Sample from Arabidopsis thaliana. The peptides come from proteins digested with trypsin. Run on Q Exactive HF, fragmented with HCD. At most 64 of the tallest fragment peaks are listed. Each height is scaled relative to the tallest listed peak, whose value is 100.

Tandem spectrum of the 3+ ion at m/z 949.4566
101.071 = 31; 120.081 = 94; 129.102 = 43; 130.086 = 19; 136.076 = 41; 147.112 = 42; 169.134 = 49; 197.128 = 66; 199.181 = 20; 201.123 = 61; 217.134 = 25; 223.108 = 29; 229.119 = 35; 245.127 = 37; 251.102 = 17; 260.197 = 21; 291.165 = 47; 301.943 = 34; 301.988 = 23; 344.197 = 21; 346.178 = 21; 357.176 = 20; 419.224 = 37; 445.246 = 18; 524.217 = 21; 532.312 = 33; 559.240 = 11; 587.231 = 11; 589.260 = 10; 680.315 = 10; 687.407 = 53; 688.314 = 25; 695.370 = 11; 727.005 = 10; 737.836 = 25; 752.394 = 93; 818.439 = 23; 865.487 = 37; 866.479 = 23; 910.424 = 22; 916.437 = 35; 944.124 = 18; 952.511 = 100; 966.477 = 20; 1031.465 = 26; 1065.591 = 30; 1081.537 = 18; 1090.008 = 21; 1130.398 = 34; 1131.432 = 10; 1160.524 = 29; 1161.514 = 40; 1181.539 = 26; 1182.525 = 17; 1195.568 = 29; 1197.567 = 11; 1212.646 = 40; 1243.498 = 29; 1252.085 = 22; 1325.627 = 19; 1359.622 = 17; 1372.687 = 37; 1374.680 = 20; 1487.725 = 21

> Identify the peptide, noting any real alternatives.
VPFTQDIDDKEAN(deam)C(cam)FLSLGYIQGSK [0.98]

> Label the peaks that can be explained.
147.112 -> y1+; 291.165 -> y3+; 419.224 -> y4+; 532.312 -> y5+; 695.370 -> y6+; 752.394 -> y7+; 865.487 -> y8+; 952.511 -> y9+; 1065.591 -> y10+; 1212.646 -> y11+; 1372.687 -> y12+; 1487.725 -> y13+; 1252.085 -> y22++; 1325.627 -> y23++; 197.128 -> b2+; 344.197 -> b3+; 445.246 -> b4+; 916.437 -> b8+; 1031.465 -> b9+; 1359.622 -> b12+; 680.315 -> b12++; 737.836 -> b13++; 129.102 -> y1-H2O+; 130.086 -> y1-NH3+; 169.134 -> a2+; 201.123 -> LS internal; 217.134 -> PF-CO internal; 229.119 -> DI internal; 245.127 -> PF internal; 346.178 -> PFT internal; 357.176 -> QDI internal; 589.260 -> PFTQD internal; 101.071 -> immonium Q; 120.081 -> immonium F; 136.076 -> immonium Y

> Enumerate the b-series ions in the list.
b2, b3, b4, b8, b9, b12 and b13.